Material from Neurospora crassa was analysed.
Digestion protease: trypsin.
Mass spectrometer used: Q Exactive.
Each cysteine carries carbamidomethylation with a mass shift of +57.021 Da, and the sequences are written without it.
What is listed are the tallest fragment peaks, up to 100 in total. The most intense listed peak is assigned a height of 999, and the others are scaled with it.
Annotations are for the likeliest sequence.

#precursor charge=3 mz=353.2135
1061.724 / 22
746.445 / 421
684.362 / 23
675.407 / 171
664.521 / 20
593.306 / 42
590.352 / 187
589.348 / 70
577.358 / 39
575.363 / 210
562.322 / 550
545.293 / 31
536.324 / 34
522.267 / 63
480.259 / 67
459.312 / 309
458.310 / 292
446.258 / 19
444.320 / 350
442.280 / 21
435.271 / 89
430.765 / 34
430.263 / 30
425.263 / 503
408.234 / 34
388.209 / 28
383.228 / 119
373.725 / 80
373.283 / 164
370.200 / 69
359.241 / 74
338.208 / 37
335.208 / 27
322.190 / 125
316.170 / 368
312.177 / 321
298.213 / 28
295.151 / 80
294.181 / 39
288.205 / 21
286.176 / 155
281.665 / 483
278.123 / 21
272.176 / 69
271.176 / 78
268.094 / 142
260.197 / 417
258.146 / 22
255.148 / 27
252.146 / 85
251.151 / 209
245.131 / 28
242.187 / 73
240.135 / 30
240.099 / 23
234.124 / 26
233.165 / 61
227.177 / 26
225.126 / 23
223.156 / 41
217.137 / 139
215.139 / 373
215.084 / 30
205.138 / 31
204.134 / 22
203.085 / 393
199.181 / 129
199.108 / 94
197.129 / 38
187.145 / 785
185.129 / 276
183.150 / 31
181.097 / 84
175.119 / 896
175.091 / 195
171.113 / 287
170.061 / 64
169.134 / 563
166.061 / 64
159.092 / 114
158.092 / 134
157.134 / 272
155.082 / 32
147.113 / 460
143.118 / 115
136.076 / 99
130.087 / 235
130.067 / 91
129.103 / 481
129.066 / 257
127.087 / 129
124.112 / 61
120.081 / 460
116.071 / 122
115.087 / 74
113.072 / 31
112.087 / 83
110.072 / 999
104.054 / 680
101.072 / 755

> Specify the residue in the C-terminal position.
It is arginine (R).

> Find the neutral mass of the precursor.
Take the m/z, subtract 1.00728, multiply what remains by 3, and you get 1056.619 Da.

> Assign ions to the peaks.
y1 175.119, y2 312.177, y3 425.263, y4 562.322, y4++ 281.665, y5 675.407, y5++ 338.208, y7++ 430.263, b2 199.108, b4 383.228, b7 746.445, b7++ 373.725, y1-NH3 158.092, y2-NH3 295.151, y3-NH3 408.234, y4-NH3 545.293, b2-H2O 181.097, b3-H2O 294.181, a2 171.113, int TLA 286.176, int LAI 298.213, int AIH 322.190, int HLH 388.209, int LAIH 435.271, H immonium 110.072, R-NH3 immonium 112.087

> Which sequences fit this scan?
PTLAIHLHR
Probability: 99%
Other candidates: none found

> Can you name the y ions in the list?
y1, y2, y3, y4, y5 and y7.